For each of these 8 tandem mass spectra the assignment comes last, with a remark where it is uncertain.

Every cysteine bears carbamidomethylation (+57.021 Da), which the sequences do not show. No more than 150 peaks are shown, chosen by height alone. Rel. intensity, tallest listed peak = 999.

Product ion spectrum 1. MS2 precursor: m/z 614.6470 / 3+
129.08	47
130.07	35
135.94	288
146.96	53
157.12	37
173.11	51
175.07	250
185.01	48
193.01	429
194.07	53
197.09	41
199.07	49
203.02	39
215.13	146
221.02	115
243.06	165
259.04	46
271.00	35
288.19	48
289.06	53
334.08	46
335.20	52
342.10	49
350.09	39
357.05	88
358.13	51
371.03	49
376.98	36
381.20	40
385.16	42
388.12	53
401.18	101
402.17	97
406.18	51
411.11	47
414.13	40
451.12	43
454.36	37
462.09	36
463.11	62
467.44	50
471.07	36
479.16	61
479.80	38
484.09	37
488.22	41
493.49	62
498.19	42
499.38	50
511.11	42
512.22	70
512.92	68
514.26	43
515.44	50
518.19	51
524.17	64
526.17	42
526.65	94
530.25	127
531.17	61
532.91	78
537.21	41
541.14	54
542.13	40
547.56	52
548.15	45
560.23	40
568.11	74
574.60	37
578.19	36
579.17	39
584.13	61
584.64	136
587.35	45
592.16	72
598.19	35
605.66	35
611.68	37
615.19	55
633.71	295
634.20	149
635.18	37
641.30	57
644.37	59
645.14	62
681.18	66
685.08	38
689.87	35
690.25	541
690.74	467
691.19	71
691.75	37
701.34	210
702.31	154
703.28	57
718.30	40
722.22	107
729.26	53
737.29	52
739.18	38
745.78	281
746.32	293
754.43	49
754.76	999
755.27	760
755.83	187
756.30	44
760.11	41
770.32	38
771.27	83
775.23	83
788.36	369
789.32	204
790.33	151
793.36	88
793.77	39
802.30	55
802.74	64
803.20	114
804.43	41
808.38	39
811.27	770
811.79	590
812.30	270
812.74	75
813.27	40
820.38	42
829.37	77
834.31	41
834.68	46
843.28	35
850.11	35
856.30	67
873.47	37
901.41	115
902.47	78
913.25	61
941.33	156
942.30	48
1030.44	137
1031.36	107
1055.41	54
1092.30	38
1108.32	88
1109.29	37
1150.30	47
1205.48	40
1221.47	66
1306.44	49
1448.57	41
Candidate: GYIELVDEISGNEILR plus a sodium ion in place of a proton (+21.982 Da), site not determined (prob. 0.90)
Observed mass: 1840.919 Da
Peak labels: 754.76 y13++; 811.27 y14++; 690.25 y12++; 193.01 a2+; 788.36 y7+; 633.71 y11++; 135.94 Imm-Y; 745.78 y13-H2O++; 175.07 y1+; 701.34 y6+; 789.32 y7+ isotope; 941.33 b8+; 1030.44 y9+; 584.64 y10++; 530.25 y4+; 901.41 y8+; 221.02 b2+; 1031.36 y9+ isotope; 401.18 y3+; 771.27 y7-NH3+; 902.47 y8+ isotope; 512.22 y4-H2O+; 463.11 b4+; 531.17 y4+ isotope; 644.37 y5+; 288.19 y2+; 942.30 b8+ isotope; 334.08 b3+; 203.02 b2-H2O+; 770.32 y7-H2O+

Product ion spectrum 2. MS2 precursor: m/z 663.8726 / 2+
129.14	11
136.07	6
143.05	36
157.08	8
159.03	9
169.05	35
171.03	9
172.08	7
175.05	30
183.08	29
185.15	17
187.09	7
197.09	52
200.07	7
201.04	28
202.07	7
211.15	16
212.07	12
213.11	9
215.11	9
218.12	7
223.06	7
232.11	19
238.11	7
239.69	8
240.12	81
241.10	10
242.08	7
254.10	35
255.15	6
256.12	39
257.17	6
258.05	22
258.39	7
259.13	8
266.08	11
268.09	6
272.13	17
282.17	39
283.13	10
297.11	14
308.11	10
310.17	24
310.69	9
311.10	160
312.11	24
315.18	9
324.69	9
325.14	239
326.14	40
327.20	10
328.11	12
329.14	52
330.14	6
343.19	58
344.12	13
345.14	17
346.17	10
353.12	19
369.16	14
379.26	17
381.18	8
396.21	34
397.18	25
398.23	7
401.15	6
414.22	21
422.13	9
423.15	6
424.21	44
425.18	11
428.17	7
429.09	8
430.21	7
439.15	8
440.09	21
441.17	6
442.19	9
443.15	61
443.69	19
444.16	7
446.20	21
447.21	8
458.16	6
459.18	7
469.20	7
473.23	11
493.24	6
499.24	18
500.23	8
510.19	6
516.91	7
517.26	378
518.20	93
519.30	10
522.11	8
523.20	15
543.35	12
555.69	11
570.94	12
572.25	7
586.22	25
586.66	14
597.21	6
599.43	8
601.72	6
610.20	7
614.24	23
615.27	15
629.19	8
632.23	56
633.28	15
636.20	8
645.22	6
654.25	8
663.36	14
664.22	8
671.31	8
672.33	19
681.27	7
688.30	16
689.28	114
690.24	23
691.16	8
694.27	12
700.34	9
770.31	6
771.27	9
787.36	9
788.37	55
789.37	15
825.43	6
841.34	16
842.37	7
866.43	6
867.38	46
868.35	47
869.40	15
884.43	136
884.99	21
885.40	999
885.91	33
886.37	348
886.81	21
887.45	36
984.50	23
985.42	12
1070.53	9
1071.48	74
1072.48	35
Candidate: AAISVPVGN(+0.98)ATLGR (prob. 0.98)
Matched intensity: 53% | Bond coverage: 10 of 13 | Protein: ATP synthase subunit beta (atpD, Q10Z38) | Organism: Trichodesmium erythraeum | Observed mass: 1325.731 Da | Order not shown by the fragments: T11-G13
Peak labels: 885.40 y9+; 517.26 y5+; 325.14 b4-H2O+; 689.28 y7+; 518.20 y5+ isotope; 1071.48 y11+; 443.15 y9++; 343.19 b4+; 632.23 y6+; 788.37 y8+; 868.35 y9-NH3+; 867.38 y9-H2O+; 424.21 b5-H2O+; 256.12 b3+; 143.05 b2+; 1072.48 y11+ isotope; 175.05 y1+; 690.24 y7+ isotope; 984.50 y10+; 614.24 y6-H2O+; 446.20 y4+; 414.22 a5+; 789.37 y8+ isotope; 869.40 y9-NH3+ isotope; 633.28 y6+ isotope; 985.42 y10+ isotope; 425.18 b5-H2O+ isotope; 447.21 y4+ isotope

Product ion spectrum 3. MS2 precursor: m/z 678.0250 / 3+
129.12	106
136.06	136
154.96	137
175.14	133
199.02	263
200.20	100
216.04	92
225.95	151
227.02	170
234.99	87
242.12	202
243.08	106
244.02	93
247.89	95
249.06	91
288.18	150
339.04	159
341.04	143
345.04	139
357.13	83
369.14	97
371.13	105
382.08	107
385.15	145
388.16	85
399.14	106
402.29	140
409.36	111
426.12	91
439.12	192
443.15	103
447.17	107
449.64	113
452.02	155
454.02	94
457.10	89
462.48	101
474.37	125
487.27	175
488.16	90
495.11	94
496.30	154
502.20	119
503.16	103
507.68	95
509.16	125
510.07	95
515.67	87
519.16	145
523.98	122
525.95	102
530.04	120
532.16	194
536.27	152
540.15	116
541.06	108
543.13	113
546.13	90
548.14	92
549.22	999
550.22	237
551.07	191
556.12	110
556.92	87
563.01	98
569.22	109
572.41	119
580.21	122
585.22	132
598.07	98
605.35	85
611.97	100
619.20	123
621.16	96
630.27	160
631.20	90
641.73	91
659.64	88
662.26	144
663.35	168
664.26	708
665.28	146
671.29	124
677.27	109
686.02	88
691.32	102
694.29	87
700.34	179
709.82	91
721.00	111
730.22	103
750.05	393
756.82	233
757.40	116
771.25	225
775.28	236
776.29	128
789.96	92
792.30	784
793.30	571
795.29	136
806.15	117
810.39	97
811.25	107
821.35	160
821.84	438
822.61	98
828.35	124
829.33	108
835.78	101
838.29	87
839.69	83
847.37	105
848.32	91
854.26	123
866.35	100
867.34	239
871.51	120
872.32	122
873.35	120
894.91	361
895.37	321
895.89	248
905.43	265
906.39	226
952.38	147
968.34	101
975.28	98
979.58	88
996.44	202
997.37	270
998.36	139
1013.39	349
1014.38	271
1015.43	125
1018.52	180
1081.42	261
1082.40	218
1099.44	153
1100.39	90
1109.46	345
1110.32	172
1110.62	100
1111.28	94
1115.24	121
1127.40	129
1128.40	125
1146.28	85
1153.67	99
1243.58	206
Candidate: ENFELRPAGIIQN(+0.98)FNLR (prob. 0.90); ENFELRPAGIIQ(+0.98)NFNLR (prob. 0.05)
Matched intensity: 29% | Bond coverage: 11 of 16 | Protein: S-adenosylmethionine synthase (metK, Q10VU5) | Organism: Trichodesmium erythraeum | Observed mass: 2031.053 Da | Order not shown by the fragments: E1-N2, P7-G9, F14-N15, L16-R17
Peak labels under the best match: 549.22 y4+; 792.30 y6+; 664.26 y5+; 821.84 y14++; 894.91 y15++; 1109.46 b10-H2O+; 905.43 y7+; 550.22 y4+ isotope; 775.28 y6-NH3+; 756.82 y13++; 771.25 b6-H2O+; 1243.58 y11+; 532.16 y4-NH3+; 1018.52 y8+; 700.34 y12++; 1110.32 b10-H2O+ isotope; 227.02 b2-NH3+; 225.95 b2-H2O+; 288.18 y2+; 665.28 y5+ isotope; 385.15 y3-NH3+; 776.29 y6-NH3+ isotope; 507.68 b9++; 216.04 a2+

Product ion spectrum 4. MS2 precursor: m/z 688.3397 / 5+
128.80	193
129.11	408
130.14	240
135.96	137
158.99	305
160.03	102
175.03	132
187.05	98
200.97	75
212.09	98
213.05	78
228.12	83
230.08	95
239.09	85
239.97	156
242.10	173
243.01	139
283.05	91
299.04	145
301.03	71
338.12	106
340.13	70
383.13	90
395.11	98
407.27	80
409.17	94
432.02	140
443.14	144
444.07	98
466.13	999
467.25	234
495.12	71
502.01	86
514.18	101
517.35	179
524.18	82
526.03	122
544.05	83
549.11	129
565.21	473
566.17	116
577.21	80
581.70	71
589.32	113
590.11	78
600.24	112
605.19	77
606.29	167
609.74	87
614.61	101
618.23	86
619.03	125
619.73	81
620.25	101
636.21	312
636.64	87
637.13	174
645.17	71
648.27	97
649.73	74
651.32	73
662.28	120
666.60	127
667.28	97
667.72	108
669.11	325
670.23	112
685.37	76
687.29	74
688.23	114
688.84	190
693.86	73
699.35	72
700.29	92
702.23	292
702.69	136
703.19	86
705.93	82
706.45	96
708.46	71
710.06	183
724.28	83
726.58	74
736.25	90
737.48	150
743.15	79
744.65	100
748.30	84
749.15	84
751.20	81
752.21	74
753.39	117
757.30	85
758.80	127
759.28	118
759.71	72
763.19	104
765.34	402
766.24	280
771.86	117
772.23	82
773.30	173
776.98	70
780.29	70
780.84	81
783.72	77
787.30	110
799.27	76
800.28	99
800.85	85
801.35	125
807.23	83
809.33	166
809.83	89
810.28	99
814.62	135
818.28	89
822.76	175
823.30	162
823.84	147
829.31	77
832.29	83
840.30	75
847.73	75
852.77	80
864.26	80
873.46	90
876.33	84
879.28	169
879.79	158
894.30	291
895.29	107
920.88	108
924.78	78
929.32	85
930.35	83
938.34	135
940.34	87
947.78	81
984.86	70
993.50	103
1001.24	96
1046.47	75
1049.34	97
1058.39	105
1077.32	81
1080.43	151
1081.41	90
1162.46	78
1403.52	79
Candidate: IKPNSPDVYHHLGDALTQQQNWEEAVGAYR as its M+1 isotope (prob. 0.90); IKPN(+0.98)SPDVYHHLGDALTQQQNWEEAVGAYR (prob. 0.05)
Matched intensity: 27% | Bond coverage: 13 of 29 | Protein: Glycosyl transferase, family 2 (Tery_1492, Q115P5) | Organism: Trichodesmium erythraeum | Observed mass: 3436.662 Da (M+1 peak) | Order not shown by the fragments: I1-K2, P3-D14, T17-N21
Peak labels under the best match: 466.13 y4+; 565.21 y5+; 765.34 y7+; 636.21 y6+; 158.99 Imm-W; 894.30 y8+; 467.25 y4+ isotope; 822.76 b15++; 242.10 b2+; 879.28 b16++; 1080.43 y9+; 135.96 Imm-Y; 175.03 y1+; 566.17 y5+ isotope; 787.30 b14++; 895.29 y8+ isotope; 338.12 y2+; 409.17 y3+; 1081.41 y9+ isotope; 618.23 y6-H2O+; 876.33 y8-H2O+; 748.30 y7-NH3+ or b20+++; 840.30 y14++; 984.86 b18-H2O++

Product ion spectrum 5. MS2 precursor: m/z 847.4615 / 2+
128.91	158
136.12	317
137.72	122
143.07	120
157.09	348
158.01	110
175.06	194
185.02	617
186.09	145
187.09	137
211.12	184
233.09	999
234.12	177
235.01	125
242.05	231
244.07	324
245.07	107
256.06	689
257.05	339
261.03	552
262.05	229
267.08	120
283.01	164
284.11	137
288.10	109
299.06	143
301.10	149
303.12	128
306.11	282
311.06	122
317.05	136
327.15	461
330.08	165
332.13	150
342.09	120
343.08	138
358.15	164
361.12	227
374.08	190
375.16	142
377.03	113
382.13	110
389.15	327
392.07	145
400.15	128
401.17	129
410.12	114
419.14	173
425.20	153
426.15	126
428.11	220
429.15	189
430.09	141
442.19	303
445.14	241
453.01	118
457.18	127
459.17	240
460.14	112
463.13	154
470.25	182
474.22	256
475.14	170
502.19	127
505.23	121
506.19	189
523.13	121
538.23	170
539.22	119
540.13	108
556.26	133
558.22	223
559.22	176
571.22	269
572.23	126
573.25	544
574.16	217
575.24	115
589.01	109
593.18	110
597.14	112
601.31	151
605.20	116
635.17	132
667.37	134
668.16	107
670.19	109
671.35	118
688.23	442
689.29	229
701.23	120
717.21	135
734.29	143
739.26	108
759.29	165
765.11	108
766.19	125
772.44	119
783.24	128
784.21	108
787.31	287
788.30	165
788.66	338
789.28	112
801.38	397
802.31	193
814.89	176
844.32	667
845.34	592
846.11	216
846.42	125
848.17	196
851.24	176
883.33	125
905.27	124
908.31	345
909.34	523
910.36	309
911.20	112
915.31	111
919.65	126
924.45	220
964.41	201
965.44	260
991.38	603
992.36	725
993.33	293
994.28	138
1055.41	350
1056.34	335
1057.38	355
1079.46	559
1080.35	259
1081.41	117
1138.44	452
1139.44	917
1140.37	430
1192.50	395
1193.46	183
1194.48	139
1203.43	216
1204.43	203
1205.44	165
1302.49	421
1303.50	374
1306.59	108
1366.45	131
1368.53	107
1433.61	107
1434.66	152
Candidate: FIAGLLDYLN(+0.98)NSKPK (prob. 0.85); FIAGLLDYLNN(+0.98)SKPK (prob. 0.10)
Matched intensity: 22% | Bond coverage: 11 of 14 | Protein: ATP synthase subunit alpha (atpA, Q112Z6) | Organism: Trichodesmium erythraeum | Observed mass: 1692.908 Da | Order not shown by the fragments: F1-I2, S12-K13, P14-K15
Peak labels under the best match: 233.09 a2+; 1079.46 y9+; 261.03 b2+; 573.25 y5+; 688.23 y6+; 801.38 y7+; 1192.50 y10+; 389.15 b4+; 244.07 y2+; 136.12 Imm-Y; 1080.35 y9+ isotope; 474.22 a5+; 459.17 y4+; 689.29 y6+ isotope; 361.12 a4+; 574.16 y5+ isotope; 964.41 y8+; 802.31 y7+ isotope; 1193.46 y10+ isotope; 332.13 b3+; 556.26 y5-NH3+; 401.17 y7++; 502.19 b5+; 1433.61 y13+ or b13-NH3+

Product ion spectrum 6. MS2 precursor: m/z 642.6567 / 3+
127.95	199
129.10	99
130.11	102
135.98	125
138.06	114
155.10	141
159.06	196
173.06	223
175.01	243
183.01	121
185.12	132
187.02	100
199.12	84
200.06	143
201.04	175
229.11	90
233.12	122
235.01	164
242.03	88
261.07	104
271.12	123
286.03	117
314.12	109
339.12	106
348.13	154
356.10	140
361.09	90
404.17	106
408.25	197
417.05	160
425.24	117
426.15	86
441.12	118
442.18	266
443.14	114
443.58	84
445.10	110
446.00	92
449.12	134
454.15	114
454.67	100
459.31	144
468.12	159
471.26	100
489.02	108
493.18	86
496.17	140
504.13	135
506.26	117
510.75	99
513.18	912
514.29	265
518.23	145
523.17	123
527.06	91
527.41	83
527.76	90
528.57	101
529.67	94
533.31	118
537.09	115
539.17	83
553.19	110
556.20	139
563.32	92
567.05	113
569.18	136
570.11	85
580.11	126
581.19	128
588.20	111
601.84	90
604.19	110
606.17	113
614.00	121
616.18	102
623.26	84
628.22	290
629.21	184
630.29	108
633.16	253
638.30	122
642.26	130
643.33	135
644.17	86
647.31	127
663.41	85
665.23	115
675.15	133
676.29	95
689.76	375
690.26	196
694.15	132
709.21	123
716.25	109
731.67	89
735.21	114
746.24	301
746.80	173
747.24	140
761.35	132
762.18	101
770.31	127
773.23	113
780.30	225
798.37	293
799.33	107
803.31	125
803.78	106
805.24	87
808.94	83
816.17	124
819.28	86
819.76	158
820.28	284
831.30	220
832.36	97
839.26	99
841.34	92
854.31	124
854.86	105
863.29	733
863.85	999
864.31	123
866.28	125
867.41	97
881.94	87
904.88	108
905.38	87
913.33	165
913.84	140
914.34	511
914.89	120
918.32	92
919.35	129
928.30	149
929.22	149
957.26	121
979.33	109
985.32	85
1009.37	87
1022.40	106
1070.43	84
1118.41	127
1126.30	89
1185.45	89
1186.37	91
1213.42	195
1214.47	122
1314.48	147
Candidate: VTSFLITNDDGIDAPGIR and a sodium ion in place of a proton (+21.982 Da), position not fixed by the fragments (prob. 0.90)
Protein: 5'-nucleotidase (Tery_1774, Q114P0) | Organism: Trichodesmium erythraeum | Observed mass: 1924.948 Da
Peak labels: 863.85 y16++; 513.18 y5+; 914.34 y17++; 689.76 y13++; 746.24 y14++; 798.37 y8+; 628.22 y6+; 442.18 y4+; 514.29 y5+ isotope; 633.16 y12++; 175.01 y1+; 780.30 y8-H2O+; 173.06 a2+ or y3++; 201.04 b2+; 468.12 y9++; 819.76 b16++ or y15++; 496.17 b9++ or y5-NH3+; 183.01 b2-H2O+; 799.33 y8+ isotope; 1185.45 b11+

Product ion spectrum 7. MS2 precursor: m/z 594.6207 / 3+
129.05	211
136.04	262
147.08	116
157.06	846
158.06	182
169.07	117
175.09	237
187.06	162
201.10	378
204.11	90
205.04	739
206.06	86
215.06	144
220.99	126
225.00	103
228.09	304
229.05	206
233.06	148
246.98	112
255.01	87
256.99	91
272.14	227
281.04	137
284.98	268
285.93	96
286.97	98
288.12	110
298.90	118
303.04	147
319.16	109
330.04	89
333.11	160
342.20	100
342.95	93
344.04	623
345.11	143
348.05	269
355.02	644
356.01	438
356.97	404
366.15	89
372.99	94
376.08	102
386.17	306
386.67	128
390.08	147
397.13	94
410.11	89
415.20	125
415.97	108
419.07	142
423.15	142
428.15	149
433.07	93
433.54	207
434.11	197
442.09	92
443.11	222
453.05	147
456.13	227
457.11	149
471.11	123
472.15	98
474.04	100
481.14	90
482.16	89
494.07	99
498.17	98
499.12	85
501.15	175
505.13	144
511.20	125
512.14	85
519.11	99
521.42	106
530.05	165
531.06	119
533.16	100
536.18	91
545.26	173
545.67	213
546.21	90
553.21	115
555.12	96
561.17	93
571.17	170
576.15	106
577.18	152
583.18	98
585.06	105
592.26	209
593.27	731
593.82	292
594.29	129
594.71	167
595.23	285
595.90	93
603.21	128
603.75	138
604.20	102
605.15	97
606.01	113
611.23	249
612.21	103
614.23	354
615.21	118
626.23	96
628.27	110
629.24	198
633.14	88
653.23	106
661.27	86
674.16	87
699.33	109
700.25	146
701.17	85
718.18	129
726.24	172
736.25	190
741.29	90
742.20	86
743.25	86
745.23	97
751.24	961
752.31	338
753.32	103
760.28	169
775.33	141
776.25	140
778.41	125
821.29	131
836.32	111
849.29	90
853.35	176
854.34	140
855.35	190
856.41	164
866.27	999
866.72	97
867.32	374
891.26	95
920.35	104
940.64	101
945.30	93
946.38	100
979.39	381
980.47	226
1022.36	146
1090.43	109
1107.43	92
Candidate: TMDLDVQIN(+0.98)HLDNPR (prob. 0.99)
Matched intensity: 27% | Bond coverage: 13 of 14 | Protein: UDP-sulfoquinovose synthase (Tery_0398, Q119G0) | Organism: Trichodesmium erythraeum | Observed mass: 1780.840 Da | Order not shown by the fragments: T1-M2
Peak labels: 866.27 y7+; 751.24 y6+; 157.06 y1-H2O+; 205.04 a2+; 979.39 y8+; 614.23 y5+; 752.31 y6+ isotope; 386.17 y3+; 348.05 b3+; 175.09 y1+; 272.14 y2+; 980.47 y8+ isotope; 443.11 b4-H2O+; 501.15 y4+; 233.06 b2+; 215.06 b2-H2O+; 603.75 y10++; 615.21 y5+ isotope; 576.15 b5+; 1107.43 y9+; 330.04 b3-H2O+; 661.27 y11++

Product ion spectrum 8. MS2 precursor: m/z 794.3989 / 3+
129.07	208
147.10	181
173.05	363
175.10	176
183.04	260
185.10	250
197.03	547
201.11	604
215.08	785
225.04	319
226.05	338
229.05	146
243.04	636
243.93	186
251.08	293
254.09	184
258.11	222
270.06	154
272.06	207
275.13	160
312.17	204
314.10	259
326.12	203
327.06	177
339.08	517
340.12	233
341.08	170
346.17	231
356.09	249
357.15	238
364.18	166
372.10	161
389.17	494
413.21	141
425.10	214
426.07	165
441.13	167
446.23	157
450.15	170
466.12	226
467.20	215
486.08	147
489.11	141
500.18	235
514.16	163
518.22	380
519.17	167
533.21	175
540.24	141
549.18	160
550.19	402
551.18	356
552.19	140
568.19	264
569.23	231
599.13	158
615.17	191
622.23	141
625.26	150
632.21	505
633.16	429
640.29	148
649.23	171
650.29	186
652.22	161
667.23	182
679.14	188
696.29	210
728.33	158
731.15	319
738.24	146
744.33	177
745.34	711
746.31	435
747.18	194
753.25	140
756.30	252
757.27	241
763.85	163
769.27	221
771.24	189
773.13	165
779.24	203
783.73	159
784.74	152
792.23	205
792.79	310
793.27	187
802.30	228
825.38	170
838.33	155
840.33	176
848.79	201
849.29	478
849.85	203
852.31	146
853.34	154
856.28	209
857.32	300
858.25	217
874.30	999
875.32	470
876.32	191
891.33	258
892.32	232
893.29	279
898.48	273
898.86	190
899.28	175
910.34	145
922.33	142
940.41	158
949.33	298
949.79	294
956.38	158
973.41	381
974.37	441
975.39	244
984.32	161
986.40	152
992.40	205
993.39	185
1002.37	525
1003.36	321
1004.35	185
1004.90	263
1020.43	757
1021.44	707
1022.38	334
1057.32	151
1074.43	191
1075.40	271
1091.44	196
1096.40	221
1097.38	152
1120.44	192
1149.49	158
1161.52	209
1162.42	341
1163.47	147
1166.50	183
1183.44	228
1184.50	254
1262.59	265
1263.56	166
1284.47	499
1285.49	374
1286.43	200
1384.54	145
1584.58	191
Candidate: not identified
Observed mass: 2380.175 Da

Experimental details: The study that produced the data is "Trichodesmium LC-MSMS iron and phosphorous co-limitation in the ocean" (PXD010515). Source organism: Trichodesmium erythraeum IMS101. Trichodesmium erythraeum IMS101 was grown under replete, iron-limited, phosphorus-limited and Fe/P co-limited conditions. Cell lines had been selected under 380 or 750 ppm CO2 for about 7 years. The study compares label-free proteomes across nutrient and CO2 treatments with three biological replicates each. Sample conditions: strain: IMS101. Digested with trypsin. What were the spectra measured on? Orbitrap Fusion. Fragment m/z values are accurate only to about 0.5.